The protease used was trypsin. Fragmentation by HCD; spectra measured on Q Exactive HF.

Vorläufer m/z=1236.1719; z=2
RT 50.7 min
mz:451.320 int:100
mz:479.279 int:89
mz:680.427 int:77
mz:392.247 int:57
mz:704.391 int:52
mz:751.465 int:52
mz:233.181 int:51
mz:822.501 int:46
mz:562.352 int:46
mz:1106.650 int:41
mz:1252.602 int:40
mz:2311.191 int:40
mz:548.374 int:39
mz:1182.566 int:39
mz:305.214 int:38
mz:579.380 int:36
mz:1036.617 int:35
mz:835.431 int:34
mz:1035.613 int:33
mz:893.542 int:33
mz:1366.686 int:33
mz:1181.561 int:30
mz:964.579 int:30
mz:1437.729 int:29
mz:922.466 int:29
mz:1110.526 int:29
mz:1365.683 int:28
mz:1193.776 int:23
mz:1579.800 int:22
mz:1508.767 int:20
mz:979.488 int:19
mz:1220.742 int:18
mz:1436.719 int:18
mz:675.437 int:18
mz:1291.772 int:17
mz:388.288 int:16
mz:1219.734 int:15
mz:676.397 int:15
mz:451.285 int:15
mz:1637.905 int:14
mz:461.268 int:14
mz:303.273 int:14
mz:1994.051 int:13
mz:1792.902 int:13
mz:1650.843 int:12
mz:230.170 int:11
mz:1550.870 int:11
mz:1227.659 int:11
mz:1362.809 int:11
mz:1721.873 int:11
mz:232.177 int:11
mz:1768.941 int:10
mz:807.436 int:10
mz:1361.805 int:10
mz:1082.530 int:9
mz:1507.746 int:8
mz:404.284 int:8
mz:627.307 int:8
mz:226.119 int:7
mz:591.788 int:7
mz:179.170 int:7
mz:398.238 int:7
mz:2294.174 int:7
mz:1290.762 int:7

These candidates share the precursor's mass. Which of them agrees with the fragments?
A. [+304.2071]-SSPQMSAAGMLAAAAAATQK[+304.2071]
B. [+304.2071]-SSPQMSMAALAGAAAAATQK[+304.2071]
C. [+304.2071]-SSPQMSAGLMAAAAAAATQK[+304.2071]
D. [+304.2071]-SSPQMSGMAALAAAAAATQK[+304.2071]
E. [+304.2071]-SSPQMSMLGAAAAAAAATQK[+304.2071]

D

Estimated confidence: confident
Labelled peaks: int(PQ) 226.119, whole tag 305.214, b1 392.247, a2 451.285, y1 451.320, b2-H2O 461.268, b2 479.279, y2-NH3 562.352, y2 579.380, a4 676.397, y3 680.427, b4 704.391, y4 751.465, a5 807.436, y5 822.501, b5 835.431, y6 893.542, b6 922.466, y7 964.579, b7 979.488, y8 1035.613, y8 13C 1036.617, a8 1082.530, y9 1106.650, b8 1110.526, b9 1181.561, b9 13C 1182.566, y10 1219.734, y10 13C 1220.742, precursor-NH3++ 1227.659, b10 1252.602, y11 1290.762, y12 1361.805, y12 13C 1362.809, b11 1365.683, b11 13C 1366.686, b12 1436.719, b12 13C 1437.729, b13 1507.746